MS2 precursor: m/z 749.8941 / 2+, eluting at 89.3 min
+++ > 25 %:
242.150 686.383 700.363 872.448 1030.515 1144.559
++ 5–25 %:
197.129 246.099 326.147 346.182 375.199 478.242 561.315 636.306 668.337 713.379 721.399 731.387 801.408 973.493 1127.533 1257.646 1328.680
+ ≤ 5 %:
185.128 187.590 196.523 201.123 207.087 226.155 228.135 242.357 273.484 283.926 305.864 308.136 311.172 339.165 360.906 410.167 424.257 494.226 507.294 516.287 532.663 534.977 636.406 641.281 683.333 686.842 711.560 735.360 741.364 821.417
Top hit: AVAINGTATPLDAER
P(correct): 0.99
Modified residues: none
Elemental formula: C63H107N19O23
Precursor mass error: -3.4 ppm
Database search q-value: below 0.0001
From protein: DUF452 family protein (CT0050, Q8KGB8)
Protein positions: 85-99
Taxon: Chlorobaculum tepidum
Assignments: 185.128 [internal AI] | 228.135 [internal IN] | 242.150 [b3] | 375.199 [y3] | 478.242 [y9-H2O²⁺] | 683.333 [y6-NH3] | 700.363 [y6] | 801.408 [y7] | 872.448 [y8] | 973.493 [y9] | 1030.515 [y10] | 1127.533 [y11-NH3] | 1144.559 [y11] | 1257.646 [y12] | 1328.680 [y13]

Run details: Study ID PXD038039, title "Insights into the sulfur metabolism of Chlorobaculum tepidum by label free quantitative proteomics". The sample material stems from Chlorobaculum tepidum TLS. Experimental condition: material: whole cell lysate; time: 40 hours post incubation. Protease used: trypsin. Fragmentation method: HCD.